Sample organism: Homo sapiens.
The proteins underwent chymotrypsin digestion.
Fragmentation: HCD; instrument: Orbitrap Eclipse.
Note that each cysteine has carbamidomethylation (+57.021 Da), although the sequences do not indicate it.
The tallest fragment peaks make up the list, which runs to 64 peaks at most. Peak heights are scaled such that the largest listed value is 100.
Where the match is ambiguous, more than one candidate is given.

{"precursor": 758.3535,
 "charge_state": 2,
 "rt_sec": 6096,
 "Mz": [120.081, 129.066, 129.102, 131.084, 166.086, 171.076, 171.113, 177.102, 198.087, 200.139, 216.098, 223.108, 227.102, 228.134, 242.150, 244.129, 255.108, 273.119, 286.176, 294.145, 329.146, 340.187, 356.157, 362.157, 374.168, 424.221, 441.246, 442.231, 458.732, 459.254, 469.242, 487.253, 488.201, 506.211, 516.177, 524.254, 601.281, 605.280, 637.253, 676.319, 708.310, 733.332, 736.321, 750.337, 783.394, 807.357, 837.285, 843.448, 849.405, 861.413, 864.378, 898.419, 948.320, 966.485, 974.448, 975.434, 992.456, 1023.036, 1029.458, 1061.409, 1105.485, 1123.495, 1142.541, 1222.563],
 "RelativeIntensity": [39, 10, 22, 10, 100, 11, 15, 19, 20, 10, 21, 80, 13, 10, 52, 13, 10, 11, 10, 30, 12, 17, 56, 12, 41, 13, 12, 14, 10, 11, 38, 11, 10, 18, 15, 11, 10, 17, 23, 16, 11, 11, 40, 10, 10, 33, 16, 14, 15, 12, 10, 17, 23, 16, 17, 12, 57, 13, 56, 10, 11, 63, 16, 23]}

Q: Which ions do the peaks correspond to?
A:
imm(F)	120.081
int(AG)	129.066
y1	166.086
int(VA)	171.113
int(TN-H2O)	198.087
int(TN)	216.098
y2	223.108
int(VAG)	228.134
int(DK)	244.129
b3-H2O	255.108
b3	273.119
y3	294.145
b4-H2O	356.157
int(MMV)	362.157
b4	374.168
a5	459.254
b5-H2O	469.242
b5	487.253
int(MDKM)	506.211
y5	524.254
y7	783.394
b8	861.413
y8	898.419
b9-H2O	974.448
b9-NH3	975.434
b9	992.456
y9	1029.458
b10-H2O	1105.485
b10	1123.495
y10	1142.541
b11	1222.563

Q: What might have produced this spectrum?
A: GTNTIMDKMMVAGF
Est. probability: 99%